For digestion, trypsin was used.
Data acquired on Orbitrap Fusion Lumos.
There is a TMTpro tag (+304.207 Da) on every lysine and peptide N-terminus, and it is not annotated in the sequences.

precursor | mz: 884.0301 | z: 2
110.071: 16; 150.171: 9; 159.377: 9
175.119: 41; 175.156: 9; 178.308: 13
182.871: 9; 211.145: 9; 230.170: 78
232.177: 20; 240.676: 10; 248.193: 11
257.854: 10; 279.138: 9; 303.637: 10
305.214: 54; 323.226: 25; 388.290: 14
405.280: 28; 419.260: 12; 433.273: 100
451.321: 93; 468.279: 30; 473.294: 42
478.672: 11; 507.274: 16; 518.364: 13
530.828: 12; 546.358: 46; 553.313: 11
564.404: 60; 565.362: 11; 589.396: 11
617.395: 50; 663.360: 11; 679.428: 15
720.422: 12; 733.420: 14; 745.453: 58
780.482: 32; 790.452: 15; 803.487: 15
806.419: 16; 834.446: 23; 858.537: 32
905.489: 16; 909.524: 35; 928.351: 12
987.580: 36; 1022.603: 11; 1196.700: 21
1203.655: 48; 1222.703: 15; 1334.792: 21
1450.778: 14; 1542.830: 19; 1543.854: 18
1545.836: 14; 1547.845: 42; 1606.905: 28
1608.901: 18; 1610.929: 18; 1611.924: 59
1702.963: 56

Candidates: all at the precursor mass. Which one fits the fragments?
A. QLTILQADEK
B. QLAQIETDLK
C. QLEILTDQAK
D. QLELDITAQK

Answer: B

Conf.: very high
Ions assigned:
mz,ion
305.214,tag ion
405.280,a1
433.273,b1
451.321,y1
518.364,a2
546.358,b2
564.404,y2
589.396,a3
617.395,b3
679.428,y3
745.453,b4
780.482,y4
858.537,b5
909.524,y5
987.580,b6
1022.603,y6
1203.655,b8
1334.792,y9